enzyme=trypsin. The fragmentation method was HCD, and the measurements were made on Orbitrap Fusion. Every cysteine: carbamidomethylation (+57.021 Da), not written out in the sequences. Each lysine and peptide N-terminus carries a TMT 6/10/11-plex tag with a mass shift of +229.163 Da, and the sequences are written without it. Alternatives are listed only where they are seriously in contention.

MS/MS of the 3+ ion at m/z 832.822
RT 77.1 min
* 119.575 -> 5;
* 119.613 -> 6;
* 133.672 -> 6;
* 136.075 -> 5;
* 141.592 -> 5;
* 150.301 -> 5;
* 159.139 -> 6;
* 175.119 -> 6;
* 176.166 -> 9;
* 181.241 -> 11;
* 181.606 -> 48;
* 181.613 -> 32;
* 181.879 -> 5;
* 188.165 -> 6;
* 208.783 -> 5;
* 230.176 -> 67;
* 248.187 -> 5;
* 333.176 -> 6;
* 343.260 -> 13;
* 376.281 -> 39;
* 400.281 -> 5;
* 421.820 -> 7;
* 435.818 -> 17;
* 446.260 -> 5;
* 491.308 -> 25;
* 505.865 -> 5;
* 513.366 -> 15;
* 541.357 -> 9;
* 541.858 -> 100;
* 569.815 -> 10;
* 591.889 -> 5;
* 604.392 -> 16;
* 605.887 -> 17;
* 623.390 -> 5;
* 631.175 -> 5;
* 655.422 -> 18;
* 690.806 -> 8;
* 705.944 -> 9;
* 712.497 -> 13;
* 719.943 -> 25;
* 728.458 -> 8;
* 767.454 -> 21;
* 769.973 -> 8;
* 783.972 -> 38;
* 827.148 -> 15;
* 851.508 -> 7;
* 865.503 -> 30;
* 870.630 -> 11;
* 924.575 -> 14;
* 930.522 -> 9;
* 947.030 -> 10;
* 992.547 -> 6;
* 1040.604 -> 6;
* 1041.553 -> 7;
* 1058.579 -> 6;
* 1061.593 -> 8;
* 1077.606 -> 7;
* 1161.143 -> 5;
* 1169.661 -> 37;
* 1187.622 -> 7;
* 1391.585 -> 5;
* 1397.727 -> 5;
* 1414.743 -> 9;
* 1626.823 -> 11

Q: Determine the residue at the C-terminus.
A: It is lysine (K).

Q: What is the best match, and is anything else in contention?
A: {"LGIKPDQVEQYYIDK": "confident, 99%"}

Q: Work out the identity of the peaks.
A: 136.075: Imm-Y | 343.260: b1 | 376.281: y1 | 400.281: b2 | 435.818: b4^2 | 491.308: y2 | 513.366: b3 | 541.858: b6^2 | 604.392: y3 | 605.887: b7^2 | 655.422: b8^2 | 719.943: b9^2 | 767.454: y4 | 783.972: b10^2 | 827.148: precursor-17^3 | 865.503: b11^2 | 870.630: b4 | 930.522: y5 | 947.030: b12^2 | 992.547: y12^2 | 1041.553: y6-17 | 1058.579: y6 | 1077.606: y14^2 | 1187.622: y7 | 1397.727: y9-17 | 1414.743: y9 | 1626.823: y11

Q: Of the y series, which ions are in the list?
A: y1, y2, y3, y4, y5, y6, y7, y9, y11, y12 and y14.

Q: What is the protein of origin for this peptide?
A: Sorbitol-6-phosphate 2-dehydrogenase (srlD, P05707), residues 204 to 218.

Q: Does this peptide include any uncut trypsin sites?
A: No missed cleavages.